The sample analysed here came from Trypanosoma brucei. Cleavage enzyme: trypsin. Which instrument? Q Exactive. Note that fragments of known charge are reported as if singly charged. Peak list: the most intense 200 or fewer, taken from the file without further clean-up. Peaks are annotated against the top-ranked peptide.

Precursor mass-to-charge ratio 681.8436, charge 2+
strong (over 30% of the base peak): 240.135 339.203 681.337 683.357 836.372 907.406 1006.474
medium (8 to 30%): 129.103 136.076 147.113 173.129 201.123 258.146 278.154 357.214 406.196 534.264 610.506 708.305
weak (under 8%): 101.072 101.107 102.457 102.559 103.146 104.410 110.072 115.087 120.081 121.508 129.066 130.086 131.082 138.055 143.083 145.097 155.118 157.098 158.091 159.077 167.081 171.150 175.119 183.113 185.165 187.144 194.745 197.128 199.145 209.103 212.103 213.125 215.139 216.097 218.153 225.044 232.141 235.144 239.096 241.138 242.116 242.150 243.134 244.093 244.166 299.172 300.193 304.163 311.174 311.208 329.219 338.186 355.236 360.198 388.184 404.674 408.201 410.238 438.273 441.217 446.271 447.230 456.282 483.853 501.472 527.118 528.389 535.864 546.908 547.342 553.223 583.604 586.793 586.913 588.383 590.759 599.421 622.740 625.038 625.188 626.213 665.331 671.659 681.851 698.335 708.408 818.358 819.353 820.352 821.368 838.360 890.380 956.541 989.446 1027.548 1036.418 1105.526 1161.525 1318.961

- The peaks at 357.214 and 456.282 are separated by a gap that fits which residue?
  The residue matching the gap of 99.068 is valine (V), residue mass 99.068.

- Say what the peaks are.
  y1	175.119
y2	232.141
y3	360.198
y4	447.230
y5	534.264
y6	708.305
y7	836.372
y8	907.406
y9	1006.474
b2	157.098
b3	258.146
b4	357.214
b5	456.282
y1-NH3	158.091
y7-H2O	818.358
y8-NH3	890.380
y9-NH3	989.446
b3-H2O	240.135
b4-H2O	339.203
b5-H2O	438.273
a2	129.103
a4	329.219
VV-CO internal	171.150
VT-CO internal	173.129
VT-H2O internal	183.113
VV internal	199.145
VT internal	201.123
SQ internal	216.097
VAQ internal	299.172
VTV internal	300.193
immonium Q	101.072
b3-H2O 13C	241.138

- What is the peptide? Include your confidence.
  * GVTVVAQC[Propionamide]SSQGR - high, 90%

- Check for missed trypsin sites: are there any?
  Missed cleavages: none.

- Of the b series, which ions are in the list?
  b2, b3, b4 and b5.